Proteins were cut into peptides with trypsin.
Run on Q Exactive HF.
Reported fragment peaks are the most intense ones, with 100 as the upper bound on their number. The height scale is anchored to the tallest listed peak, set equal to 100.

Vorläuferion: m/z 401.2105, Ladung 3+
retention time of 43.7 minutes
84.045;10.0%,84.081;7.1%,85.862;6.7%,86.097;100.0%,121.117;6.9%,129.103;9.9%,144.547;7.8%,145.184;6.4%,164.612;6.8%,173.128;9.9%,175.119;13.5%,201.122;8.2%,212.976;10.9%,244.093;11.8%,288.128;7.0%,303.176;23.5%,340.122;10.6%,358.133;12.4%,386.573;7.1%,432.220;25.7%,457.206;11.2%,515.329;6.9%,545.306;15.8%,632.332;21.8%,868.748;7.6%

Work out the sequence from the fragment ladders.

The 3+ precursor at m/z 401.2105 corresponds to a neutral mass of 1200.610 Da.

From a start of water plus a proton (19.018), the y ions read from the C-terminal end:
y1 175.119: +156.101 = R
y2 303.176: +128.057 = Q
y3 432.220: +129.044 = E
y4 545.306: +113.086 = L/I
y5 632.332: +87.026 = S
From the end of the y ladder to the whole peptide (MH+): 569.28 = a stretch that the mass alone does not identify

b series read N-terminus first; origin at a proton (1.007):
b2 244.093: +243.086 = possibly D + Q, or E + N, or G + W
b3 358.133: +114.040 = N
b4 457.206: +99.073 = V

Between the cleavages of b 457.206 and y 632.332, by the precursor mass: 113.09 = L/I

Result: <gap 243.086>NVLSLEQR, incomplete where a mass is shown. Mass does not tell L from I, so L stands for either.

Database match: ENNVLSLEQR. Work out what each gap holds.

EN accounts for the 243.086 gap (calc. 243.086).
Whole peptide: calculated 1200.610 Da, measured 1200.610.

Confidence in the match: 0.99
Identified fragments:
mz,ion
84.05,E-H2O immonium
86.10,L/I immonium
173.13,int. LS-CO
175.12,y1
201.12,int. LS
244.09,b2
303.18,y2
340.12,b3-H2O
358.13,b3
432.22,y3
457.21,b4
545.31,y4
632.33,y5